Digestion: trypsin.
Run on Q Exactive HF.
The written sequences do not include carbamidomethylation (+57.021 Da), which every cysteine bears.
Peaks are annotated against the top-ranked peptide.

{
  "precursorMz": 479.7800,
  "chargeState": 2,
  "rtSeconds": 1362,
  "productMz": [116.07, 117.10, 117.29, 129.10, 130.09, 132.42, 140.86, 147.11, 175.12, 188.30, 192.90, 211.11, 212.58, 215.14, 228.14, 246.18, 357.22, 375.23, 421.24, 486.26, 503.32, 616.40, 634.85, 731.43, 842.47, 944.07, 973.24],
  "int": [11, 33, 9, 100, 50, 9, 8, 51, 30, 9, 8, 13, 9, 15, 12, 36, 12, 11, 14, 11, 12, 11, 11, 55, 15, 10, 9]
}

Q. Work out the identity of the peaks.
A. y1 +K at 147.11, y2 +V at 246.18, y3 +E at 375.23, y4 +K at 503.32, y5 +I at 616.40, y6 +D at 731.43, b2 +VQ at 228.14, y1-H2O at 129.10, y1-NH3 at 130.09, y3-H2O at 357.22, y7-NH3 at 842.47, y7-H2O 2+ at 421.24, b2-NH3 at 211.11, int(DIKE) at 486.26

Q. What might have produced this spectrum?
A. VQDIKEVK [0.99]